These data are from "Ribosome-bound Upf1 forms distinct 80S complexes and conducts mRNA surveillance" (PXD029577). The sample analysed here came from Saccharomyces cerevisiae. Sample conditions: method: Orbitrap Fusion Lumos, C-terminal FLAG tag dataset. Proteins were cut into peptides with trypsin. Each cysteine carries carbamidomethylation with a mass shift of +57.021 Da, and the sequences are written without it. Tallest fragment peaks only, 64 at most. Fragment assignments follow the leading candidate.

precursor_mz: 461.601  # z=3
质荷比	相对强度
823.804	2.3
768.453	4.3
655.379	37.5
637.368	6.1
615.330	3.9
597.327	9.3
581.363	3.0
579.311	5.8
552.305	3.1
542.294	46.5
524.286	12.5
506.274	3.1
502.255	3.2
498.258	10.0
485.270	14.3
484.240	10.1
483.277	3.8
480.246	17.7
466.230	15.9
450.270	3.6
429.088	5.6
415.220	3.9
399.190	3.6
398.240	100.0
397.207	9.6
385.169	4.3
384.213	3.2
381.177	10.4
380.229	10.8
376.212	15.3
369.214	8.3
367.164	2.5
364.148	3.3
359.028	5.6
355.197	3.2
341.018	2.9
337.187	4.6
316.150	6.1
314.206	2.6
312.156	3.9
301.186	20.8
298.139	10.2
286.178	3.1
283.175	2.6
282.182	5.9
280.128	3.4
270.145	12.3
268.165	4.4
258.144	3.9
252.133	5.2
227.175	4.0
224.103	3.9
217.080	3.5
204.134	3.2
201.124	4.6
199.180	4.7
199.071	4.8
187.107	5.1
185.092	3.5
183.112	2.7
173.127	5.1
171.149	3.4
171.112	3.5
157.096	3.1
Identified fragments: 157.096 [int SP-CO], 171.112 [int LG], 173.127 [int SL-CO], 183.112 [int SL-H2O], 185.092 [int SP], 187.107 [y(2)-NH3], 199.071 [b(2)-H2O], 199.180 [int LI-CO], 201.124 [int SL], 204.134 [y(2)], 217.080 [b(2)], 227.175 [int LI], 252.133 [int PPG], 258.144 [int LGS], 268.165 [int SVV-H2O], 283.175 [y(3)-H2O], 286.178 [int SVV], 298.139 [b(3)-H2O], 301.186 [y(3)], 314.206 [int SLI], 316.150 [b(3)], 355.197 [int LGSP], 380.229 [y(4)-H2O], 397.207 [b(4)-H2O], 398.240 [y(4)], 415.220 [b(4)], 484.240 [b(5)-H2O], 485.270 [y(5)], 502.255 [b(5)], 524.286 [y(6)-H2O], 542.294 [y(6)], 597.327 [b(6)-H2O], 615.330 [b(6)], 637.368 [y(7)-H2O], 655.379 [y(7)], 768.453 [y(8)]
Rank 1: ESVVSLILGSPPGK (0.99)
Formula: C62H107N15O20
Calculated mass: 1381.7817 Da
Share of listed intensity explained: 69%
Backbone bonds with an ion: 11 of 13
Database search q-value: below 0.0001
Species: Saccharomyces cerevisiae
Precursor neutral mass: 1381.781 Da